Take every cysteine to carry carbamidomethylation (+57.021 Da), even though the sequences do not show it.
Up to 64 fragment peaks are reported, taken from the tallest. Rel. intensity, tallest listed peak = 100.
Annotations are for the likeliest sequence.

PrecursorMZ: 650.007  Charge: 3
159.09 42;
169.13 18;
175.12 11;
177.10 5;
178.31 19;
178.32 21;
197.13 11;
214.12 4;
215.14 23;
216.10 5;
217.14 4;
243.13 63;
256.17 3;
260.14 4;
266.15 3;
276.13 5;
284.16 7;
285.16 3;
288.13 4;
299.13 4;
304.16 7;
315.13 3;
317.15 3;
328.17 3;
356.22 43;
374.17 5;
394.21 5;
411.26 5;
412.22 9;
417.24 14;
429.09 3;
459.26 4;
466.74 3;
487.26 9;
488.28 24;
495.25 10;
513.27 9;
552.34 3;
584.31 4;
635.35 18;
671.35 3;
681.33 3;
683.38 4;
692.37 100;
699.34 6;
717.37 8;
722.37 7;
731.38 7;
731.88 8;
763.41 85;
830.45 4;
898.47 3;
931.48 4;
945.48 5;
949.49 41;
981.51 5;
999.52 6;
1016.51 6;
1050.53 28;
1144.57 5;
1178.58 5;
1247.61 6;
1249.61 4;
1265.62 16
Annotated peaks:
- 159.09: imm(W)
- 169.13: internal-PV-CO
- 175.12: y(1)
- 197.13: internal-PV
- 215.14: a(2)
- 216.10: internal-SQ
- 243.13: b(2)
- 260.14: internal-TW-CO
- 266.15: internal-PVS-H2O
- 276.13: internal-AGF
- 284.16: internal-PVS
- 288.13: internal-TW
- 299.13: internal-SQT-H2O
- 304.16: y(2)
- 317.15: internal-SQT
- 328.17: internal-MPV
- 356.22: b(3)
- 374.17: internal-ELM
- 412.22: internal-PVSQ
- 417.24: y(3)
- 459.26: a(4)
- 466.74: y(8)-NH3^2
- 487.26: b(4)
- 488.28: y(4)
- 513.27: internal-PVSQT
- 584.31: b(5)
- 635.35: y(5)
- 683.38: b(6)
- 692.37: y(6)
- 699.34: internal-PVSQTW
- 722.37: y(13)-H2O^2
- 731.38: y(13)^2
- 731.88: y(13)^2 M+1
- 763.41: y(7)
- 898.47: b(8)
- 931.48: y(8)-H2O
- 949.49: y(8)
- 981.51: b(9)-H2O
- 999.52: b(9)
- 1050.53: y(9)
- 1178.58: y(10)
- 1247.61: y(11)-H2O
- 1265.62: y(11)
Proposed peptide: LELMPVSQTWAGFAIER
Posterior probability: 99%
Mods: none
Elemental formula: C89H138N22O25S
Calculated monoisotopic mass: 1946.9924 Da
Intensity explained: 85%
Cleavages seen: 15 of 16
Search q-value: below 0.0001
Measured neutral mass: 1946.999 Da
Order taken from the database: L1-E2

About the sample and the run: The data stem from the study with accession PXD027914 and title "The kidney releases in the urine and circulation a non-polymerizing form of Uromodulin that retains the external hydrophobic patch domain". Recorded for this sample: organism: Homo sapiens; method: Orbitrap Fusion Lumos, trypsin digest, EThcD. Proteolysis was carried out with trypsin. Fragmentation method: HCD.